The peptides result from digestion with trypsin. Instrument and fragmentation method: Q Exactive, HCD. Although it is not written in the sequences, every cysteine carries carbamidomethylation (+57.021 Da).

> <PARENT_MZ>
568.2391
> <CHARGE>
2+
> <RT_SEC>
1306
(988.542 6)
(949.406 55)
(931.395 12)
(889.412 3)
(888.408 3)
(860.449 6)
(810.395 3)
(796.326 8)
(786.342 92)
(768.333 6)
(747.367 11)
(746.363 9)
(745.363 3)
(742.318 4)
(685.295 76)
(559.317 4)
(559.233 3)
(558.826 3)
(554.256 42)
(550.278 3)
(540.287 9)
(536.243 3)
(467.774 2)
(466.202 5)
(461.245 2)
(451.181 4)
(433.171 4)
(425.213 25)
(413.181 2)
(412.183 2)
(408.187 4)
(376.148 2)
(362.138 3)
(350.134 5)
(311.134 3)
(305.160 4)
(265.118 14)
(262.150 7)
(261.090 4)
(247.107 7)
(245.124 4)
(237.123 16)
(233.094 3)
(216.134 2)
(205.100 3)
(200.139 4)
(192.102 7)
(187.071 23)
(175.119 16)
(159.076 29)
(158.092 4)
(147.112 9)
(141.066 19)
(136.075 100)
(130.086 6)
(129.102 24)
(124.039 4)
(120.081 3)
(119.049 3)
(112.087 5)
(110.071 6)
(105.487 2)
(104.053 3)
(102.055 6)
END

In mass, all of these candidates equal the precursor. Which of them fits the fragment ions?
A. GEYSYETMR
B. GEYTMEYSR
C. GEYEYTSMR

The answer is B.

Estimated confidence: 99%
Labelled peaks: 175.119 y1, 262.150 y2, 425.213 y3, 554.256 y4, 685.295 y5, 786.342 y6, 949.406 y7, 187.071 b2, 350.134 b3, 451.181 b4, 158.092 y1-17, 245.124 y2-17, 408.187 y3-17, 536.243 y4-18, 768.333 y6-18, 931.395 y7-18, 466.202 y7-18^2, 433.171 b4-18, 159.076 a2, 559.233 p-18^2, 205.100 internal TM-28, 233.094 internal TM, 237.123 internal YT-28, 247.107 internal YT-18, 261.090 internal ME, 265.118 internal YT, 362.138 internal TME, 102.055 E immonium, 104.053 M immonium, 112.087 R-17 immonium, 136.075 Y immonium